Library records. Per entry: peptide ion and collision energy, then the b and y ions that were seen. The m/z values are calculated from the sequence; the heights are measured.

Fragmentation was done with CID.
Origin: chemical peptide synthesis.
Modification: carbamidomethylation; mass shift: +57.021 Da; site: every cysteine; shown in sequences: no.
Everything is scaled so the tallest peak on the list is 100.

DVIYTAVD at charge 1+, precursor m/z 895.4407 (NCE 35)
405.20 2 y4
491.25 2 b4
568.26 5 y5
592.30 6 b5
663.33 39 b6
681.35 2 y6
762.40 100 b7

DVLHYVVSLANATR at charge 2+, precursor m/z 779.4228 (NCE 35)
276.17 1 y2
347.20 2 y3
461.25 10 y4
465.25 25 b4
513.78 3 b9 2+
532.28 21 y5
615.83 67 y11 2+
628.31 42 b5
645.37 18 y6
672.38 18 y12 2+
721.91 9 y13 2+
727.38 37 b6
732.40 56 y7
826.45 26 b7
831.47 76 y8
913.48 8 b8
930.54 100 y9
1026.56 3 b9
1093.60 88 y10
1097.60 8 b10
1211.64 2 b11
1230.66 12 y11
1282.68 3 b12
1343.74 1 y12
1383.73 1 b13

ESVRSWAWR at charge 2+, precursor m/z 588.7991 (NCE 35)
175.12 3 y1
361.20 2 y2
432.24 4 y3
472.25 3 b4
480.76 1 y7 2+
524.28 100 y8 2+
559.28 2 b5
618.31 3 y4
705.35 8 y5
745.36 1 b6
816.40 5 b7
1002.48 10 b8